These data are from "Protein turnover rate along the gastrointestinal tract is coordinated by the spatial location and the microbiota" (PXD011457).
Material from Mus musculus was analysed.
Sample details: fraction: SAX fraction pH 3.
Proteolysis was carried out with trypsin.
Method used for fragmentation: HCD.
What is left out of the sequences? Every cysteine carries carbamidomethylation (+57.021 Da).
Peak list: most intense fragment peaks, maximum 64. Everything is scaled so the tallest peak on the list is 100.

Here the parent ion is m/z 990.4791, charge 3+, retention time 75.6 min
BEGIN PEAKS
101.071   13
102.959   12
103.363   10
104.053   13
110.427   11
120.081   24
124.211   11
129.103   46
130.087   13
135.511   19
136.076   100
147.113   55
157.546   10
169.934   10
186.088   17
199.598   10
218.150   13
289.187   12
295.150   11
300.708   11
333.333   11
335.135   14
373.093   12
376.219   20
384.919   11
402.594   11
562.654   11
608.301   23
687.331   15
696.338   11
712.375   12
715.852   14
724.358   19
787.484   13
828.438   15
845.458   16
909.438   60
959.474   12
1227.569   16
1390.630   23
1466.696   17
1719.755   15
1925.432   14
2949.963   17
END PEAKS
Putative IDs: {"QNYGRILMTSSASGIYGNFGQANYSAAK": "high, 90%"}
Modifications: none
Theoretical neutral mass: 2968.4138 Da
Error: +0.6 ppm
Explained intensity: 64%
From protein: Peroxisomal multifunctional enzyme type 2 (Hsd17b4, P51660)
Precursor neutral mass: 2968.415 Da
Order not shown by the fragments: Q1-L7, M8-G14, G17-F19, G20-Q21, A22-Y24
Peak assignments: 101.071 (a1); 104.053 (Imm-M); 120.081 (Imm-F); 129.103 (y1-H2O); 130.087 (y1-NH3); 136.076 (Imm-Y); 147.113 (y1); 186.088 (internal-GQ); 218.150 (y2); 289.187 (y3); 335.135 (internal-NYG); 376.219 (y4); 696.338 (b13-H2O^2); 724.358 (y7); 828.438 (b7-NH3); 845.458 (b7); 909.438 (y9); 959.474 (b8-NH3); 1227.569 (y12); 1390.630 (y13); 1466.696 (b14)